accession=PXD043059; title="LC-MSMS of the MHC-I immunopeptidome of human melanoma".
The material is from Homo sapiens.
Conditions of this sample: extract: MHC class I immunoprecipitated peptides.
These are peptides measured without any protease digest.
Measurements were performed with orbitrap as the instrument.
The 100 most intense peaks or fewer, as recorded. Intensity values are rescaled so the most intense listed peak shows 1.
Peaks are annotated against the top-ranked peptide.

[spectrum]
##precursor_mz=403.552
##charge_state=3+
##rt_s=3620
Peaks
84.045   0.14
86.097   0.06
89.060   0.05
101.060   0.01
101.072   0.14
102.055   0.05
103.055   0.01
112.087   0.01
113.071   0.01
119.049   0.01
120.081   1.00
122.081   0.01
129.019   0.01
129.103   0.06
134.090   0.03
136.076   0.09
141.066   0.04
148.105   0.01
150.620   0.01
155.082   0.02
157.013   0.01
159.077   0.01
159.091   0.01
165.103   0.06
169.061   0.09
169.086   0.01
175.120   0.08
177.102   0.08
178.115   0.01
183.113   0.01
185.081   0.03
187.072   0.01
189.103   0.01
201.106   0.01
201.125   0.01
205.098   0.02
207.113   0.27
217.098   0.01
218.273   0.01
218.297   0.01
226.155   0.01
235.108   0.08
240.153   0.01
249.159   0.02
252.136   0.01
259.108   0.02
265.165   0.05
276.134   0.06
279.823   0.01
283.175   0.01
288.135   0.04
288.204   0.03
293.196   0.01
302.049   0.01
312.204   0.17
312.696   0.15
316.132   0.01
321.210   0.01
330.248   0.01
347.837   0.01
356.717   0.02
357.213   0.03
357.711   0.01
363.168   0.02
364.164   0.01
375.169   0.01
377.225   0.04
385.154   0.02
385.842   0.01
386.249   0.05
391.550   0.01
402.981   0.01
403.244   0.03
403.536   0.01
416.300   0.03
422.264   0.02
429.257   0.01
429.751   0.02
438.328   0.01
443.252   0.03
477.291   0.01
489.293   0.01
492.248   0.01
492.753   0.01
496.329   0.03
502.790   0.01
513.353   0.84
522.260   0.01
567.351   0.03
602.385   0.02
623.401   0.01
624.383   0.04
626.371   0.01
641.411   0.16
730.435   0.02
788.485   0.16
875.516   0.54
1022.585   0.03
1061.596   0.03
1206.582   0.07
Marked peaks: 175.12 is y1+; 288.20 is y2+; 416.30 is y3+; 513.35 is y4+; 641.41 is y5+; 321.21 is y5++; 788.49 is y6+; 875.52 is y7+; 1022.59 is y8+; 187.07 is b2+; 496.33 is y4-NH3+; 624.38 is y5-NH3+; 312.70 is y5-NH3++; 429.26 is y7-H2O++; 429.75 is y7-NH3++; 502.79 is y8-H2O++; 1061.60 is y9-H2O+; 169.06 is b2-H2O+; 316.13 is b3-H2O+; 102.06 is a1+; 159.08 is a2+; 177.10 is GF-CO internal; 205.10 is GF internal; 207.11 is FS-CO internal; 217.10 is FS-H2O internal; 226.16 is PK internal; 235.11 is FS internal; 276.13 is FQ internal; 363.17 is SFQ internal; 84.05 is immonium E-H2O; 86.10 is immonium L/I; 101.07 is immonium Q; 112.09 is immonium R-NH3; 120.08 is immonium F
Assignment: EGFSFQPKLR, 99%
Mods: none | Elemental formula: C56H85N15O15 | Theoretical neutral mass: 1207.6350 Da | Bond coverage: 8 of 9 | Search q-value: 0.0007 | Species: Homo sapiens | Observed mass: 1207.634 Da